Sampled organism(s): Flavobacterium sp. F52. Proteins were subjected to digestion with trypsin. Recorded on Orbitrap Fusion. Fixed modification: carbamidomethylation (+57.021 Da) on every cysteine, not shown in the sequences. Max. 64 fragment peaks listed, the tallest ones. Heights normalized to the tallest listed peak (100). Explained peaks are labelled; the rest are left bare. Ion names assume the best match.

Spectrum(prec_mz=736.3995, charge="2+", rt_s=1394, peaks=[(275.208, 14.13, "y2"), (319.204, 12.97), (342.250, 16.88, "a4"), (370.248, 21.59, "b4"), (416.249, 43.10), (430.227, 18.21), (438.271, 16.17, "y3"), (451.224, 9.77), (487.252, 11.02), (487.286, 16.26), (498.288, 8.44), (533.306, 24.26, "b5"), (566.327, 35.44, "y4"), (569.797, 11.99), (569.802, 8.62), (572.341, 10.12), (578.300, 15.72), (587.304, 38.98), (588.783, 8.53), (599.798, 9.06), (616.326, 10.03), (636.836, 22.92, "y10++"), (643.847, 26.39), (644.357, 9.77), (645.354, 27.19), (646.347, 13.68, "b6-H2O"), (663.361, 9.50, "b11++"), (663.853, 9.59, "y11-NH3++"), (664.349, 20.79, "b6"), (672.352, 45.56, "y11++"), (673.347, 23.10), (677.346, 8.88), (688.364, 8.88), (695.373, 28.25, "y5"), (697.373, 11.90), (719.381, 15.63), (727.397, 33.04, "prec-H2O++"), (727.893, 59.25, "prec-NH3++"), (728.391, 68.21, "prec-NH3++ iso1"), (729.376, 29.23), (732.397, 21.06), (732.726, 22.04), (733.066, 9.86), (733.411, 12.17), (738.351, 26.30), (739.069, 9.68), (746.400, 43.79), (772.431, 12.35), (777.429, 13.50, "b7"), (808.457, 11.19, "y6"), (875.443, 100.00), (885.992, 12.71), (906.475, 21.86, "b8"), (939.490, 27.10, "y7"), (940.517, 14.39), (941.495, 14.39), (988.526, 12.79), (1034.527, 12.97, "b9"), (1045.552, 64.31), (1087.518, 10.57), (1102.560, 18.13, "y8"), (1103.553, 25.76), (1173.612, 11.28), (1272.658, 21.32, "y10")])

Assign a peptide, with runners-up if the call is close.
1) KAGLYMIEQYKK | 99%

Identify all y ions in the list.
y2, y3, y4, y5, y6, y7, y8, y10 and y11.

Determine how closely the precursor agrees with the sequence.
Error -4.1 ppm vs. calculated m/z 736.4025.